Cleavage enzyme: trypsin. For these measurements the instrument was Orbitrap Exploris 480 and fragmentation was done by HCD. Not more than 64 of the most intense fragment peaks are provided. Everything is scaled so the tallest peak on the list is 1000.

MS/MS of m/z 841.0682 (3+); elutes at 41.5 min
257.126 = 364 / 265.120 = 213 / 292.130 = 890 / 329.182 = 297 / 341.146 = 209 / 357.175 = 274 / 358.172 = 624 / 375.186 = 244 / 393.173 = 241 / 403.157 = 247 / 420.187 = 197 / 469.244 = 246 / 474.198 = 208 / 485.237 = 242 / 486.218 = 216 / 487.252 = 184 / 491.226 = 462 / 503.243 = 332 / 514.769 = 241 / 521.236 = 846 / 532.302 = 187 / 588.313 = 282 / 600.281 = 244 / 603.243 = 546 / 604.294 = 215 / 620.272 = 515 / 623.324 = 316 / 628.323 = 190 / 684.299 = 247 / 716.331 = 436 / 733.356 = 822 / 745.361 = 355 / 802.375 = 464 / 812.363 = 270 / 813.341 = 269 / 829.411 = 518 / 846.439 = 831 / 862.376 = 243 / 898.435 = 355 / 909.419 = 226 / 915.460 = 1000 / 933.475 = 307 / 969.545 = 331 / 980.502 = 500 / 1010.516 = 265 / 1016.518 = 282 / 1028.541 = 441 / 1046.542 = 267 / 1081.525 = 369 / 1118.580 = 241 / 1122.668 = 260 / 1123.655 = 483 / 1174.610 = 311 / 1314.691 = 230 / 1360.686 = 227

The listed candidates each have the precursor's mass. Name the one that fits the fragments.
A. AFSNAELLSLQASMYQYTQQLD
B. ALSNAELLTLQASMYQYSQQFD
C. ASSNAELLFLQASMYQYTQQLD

The answer is A.

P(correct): 99%
Labelled peaks: 257.126 [internal QQ], 265.120 [internal YT], 292.130 [internal YQ], 329.182 [internal SLQ], 357.175 [y3-H2O], 358.172 [internal TQQ], 375.186 [y3], 403.157 [b4-NH3], 420.187 [b4], 474.198 [b5-NH3], 485.237 [y4-H2O], 486.218 [y4-NH3], 491.226 [b5], 503.243 [y4], 521.236 [internal QYTQ], 603.243 [b6-NH3], 604.294 [y5], 620.272 [b6], 716.331 [b7-NH3], 733.356 [b7], 829.411 [b8-NH3], 846.439 [b8], 915.460 [b9-H2O], 933.475 [b9], 1028.541 [b10-H2O], 1046.542 [b10], 1174.610 [b11], 1314.691 [b13-H2O]